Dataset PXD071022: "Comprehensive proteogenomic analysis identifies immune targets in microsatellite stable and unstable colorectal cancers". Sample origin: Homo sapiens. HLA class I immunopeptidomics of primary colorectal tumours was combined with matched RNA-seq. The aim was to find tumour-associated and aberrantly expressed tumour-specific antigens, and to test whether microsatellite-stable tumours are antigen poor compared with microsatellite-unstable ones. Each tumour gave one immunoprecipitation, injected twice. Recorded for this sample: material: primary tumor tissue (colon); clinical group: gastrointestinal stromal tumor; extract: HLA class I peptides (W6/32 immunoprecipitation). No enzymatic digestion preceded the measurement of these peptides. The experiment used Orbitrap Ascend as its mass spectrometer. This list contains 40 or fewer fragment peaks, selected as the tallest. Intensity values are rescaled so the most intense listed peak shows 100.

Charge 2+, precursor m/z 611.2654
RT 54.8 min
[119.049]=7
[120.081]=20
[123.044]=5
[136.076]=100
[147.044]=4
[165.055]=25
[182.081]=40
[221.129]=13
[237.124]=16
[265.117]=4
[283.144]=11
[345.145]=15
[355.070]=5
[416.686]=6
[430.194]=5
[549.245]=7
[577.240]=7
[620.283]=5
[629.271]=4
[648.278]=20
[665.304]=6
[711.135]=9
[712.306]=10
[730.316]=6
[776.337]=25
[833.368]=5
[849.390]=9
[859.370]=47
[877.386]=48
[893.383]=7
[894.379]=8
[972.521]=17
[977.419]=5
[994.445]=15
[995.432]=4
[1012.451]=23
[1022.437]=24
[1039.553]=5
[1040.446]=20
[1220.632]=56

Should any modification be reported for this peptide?
No reportable modification.

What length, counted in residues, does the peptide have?
The peptide has 9 residues.

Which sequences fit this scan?
FYEHAQTYY
Estimated confidence: firm, 99%
Runners-up: n/a

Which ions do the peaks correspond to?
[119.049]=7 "?"
[120.081]=20 "F immonium"
[123.044]=5 "?"
[136.076]=100 "Y immonium"
[147.044]=4 "?"
[165.055]=25 "?"
[182.081]=40 "y1"
[221.129]=13 "?"
[237.124]=16 "TY-CO internal"
[265.117]=4 "TY internal"
[283.144]=11 "a2"
[345.145]=15 "y2"
[355.070]=5 "?"
[416.686]=6 "?"
[430.194]=5 "b7-H2O++"
[549.245]=7 "a4"
[577.240]=7 "b4"
[620.283]=5 "a5"
[629.271]=4 "?"
[648.278]=20 "b5"
[665.304]=6 "?"
[711.135]=9 "?"
[712.306]=10 "?"
[730.316]=6 "?"
[776.337]=25 "b6"
[833.368]=5 "?"
[849.390]=9 "a7"
[859.370]=47 "b7-H2O"
[877.386]=48 "b7"
[893.383]=7 "y7-H2O"
[894.379]=8 "y7-H2O M+1"
[972.521]=17 "?"
[977.419]=5 "?"
[994.445]=15 "?"
[995.432]=4 "?"
[1012.451]=23 "a8"
[1022.437]=24 "b8-H2O"
[1039.553]=5 "?"
[1040.446]=20 "b8"
[1220.632]=56 "?"

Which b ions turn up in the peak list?
b4, b5, b6, b7 and b8.

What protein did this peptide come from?
Trafficking protein particle complex subunit 11 (TRAPPC11, Q7Z392), residues 192 to 200.

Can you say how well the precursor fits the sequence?
Theoretical m/z = 611.2642, thus error = +2.0 ppm.

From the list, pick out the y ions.
y1 and y2.